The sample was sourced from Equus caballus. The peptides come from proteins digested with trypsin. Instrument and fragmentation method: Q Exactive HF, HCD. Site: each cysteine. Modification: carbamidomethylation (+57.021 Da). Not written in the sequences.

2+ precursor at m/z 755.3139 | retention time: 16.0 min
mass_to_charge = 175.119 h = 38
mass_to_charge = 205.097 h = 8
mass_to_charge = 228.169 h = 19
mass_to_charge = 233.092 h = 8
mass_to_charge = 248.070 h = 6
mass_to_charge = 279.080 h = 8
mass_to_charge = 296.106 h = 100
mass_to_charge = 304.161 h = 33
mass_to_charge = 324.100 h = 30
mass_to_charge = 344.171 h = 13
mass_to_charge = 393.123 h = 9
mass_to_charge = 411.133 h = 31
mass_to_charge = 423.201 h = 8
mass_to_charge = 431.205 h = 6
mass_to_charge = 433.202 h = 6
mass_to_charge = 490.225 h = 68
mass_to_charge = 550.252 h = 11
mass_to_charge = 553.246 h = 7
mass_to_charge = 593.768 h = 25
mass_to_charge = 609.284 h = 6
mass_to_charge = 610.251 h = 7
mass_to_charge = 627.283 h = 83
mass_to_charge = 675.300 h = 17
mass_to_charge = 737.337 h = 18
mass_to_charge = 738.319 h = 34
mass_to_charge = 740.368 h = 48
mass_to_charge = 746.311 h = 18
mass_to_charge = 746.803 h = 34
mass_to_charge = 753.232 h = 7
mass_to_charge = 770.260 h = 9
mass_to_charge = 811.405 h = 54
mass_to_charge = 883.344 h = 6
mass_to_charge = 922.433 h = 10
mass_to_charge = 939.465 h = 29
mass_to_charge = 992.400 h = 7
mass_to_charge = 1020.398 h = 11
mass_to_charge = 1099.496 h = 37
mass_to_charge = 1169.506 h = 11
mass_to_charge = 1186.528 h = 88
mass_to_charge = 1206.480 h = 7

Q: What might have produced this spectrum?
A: CYSCQALHGEER
Certainty: firm

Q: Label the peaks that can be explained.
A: 175.119: y1, 304.161: y2, 433.202: y3, 490.225: y4, 627.283: y5, 740.368: y6, 811.405: y7, 939.465: y8, 1099.496: y9, 550.252: y9^2, 1186.528: y10, 593.768: y10^2, 675.300: y11^2, 324.100: b2, 411.133: b3, 770.260: b6, 883.344: b7, 1020.398: b8, 922.433: y8-NH3, 1169.506: y10-NH3, 393.123: b3-H2O, 753.232: b6-NH3, 296.106: a2, 746.311: precursor-H2O^2, 746.803: precursor-NH3^2, 248.070: int SC

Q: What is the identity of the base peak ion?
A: m/z 296.106 is labelled a2, which refers to the first 2 residues (CY), charge 1+, minus CO.

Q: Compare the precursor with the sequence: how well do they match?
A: Theoretical m/z 755.3141; mass error -0.3 ppm.

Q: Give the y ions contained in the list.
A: y1, y2, y3, y4, y5, y6, y7, y8, y9, y10 and y11.

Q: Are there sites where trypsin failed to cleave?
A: No.